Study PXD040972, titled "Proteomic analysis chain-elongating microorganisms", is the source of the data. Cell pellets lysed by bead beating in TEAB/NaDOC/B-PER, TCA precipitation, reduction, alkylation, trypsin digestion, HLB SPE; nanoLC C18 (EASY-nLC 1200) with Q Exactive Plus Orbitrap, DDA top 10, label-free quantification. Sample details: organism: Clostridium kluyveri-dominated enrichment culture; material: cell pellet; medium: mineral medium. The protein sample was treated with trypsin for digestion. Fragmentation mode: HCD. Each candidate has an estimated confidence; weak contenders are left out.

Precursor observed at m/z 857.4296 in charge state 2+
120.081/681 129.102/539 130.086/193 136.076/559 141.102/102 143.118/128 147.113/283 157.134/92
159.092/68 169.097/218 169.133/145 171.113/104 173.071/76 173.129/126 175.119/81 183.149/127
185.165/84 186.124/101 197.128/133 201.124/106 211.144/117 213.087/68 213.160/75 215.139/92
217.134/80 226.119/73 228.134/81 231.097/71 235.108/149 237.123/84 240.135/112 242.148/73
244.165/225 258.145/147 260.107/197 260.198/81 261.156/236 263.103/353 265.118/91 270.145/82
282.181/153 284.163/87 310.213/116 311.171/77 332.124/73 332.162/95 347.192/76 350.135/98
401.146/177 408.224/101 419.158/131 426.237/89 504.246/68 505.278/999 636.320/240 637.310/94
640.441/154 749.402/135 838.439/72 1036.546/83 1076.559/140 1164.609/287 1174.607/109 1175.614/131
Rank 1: FDSSIGASTVLMPFGGK
How sure: 99%
Modified residues: none | Formula: C77H120N18O24S | Theoretical neutral mass: 1712.8444 Da | Matched intensity: 49% | Bonds covered: 10 of 16 | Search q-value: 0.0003
Peak annotations: 120.081: immonium F; 129.102: y1-H2O; 130.086: y1-NH3; 147.113: y1; 186.124: y2-H2O; 235.108: a2; 240.135: int(SIG-H2O); 242.148: int(IGA); 258.145: int(SIG); 261.156: y3; 263.103: b2; 332.124: b3-H2O; 350.135: b3; 408.224: y4; 419.158: b4-H2O; 505.278: y5; 636.320: y6; 749.402: y7; 1036.546: y10; 1164.609: y12